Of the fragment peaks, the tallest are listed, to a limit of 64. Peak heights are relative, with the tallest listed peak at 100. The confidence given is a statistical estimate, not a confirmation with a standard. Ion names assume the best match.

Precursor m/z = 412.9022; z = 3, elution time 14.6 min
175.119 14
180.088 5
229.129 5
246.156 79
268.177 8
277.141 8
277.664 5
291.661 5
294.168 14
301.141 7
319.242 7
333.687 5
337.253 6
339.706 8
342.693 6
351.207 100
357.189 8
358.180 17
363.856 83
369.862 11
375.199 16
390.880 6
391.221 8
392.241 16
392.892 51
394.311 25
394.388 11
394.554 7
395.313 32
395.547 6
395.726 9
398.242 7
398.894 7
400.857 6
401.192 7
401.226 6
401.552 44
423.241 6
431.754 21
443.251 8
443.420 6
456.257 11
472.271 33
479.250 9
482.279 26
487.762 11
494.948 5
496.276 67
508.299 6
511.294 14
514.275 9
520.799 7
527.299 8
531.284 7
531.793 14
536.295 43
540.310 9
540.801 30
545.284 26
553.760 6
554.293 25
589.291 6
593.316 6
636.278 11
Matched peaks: 175.119 -> y1 +R, 246.156 -> y2 +A, 375.199 -> y3 +E, 351.207 -> y6 2+ +GLR, 472.271 -> y8 2+ +LE, 294.168 -> b2 +HR, 536.295 -> b4 +LE, 593.316 -> b5 +G, 431.754 -> b7 2+ +LR, 496.276 -> b8 2+ +E, 531.793 -> b9 2+ +A, 229.129 -> y2-NH3, 357.189 -> y3-H2O, 514.275 -> y4-NH3, 342.693 -> y6-NH3 2+, 277.141 -> b2-NH3, 423.241 -> b7-NH3 2+, 487.762 -> b8-NH3 2+, 508.299 -> a4, 456.257 -> internal-RLEG
Top hit: HRLEGLREAR - confident
PTMs: none
Explained intensity: 44%
Order not shown by the fragments: H1-R2, L3-E4, L6-R7

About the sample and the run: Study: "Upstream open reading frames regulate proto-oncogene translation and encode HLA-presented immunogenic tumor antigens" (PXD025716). The sample under study is from Homo sapiens. Recorded for this sample: material: CD34-enriched hematopoietic progenitor cells from mobilized blood; clinical group: benign (no hematological malignancy); extract: HLA class I peptides (W6/32 immunoaffinity); method: nano-LC-MS/MS, Orbitrap Fusion Lumos, CID, positive. A protease was not used on the sample before the peptides were measured. Ions fragmented via CID.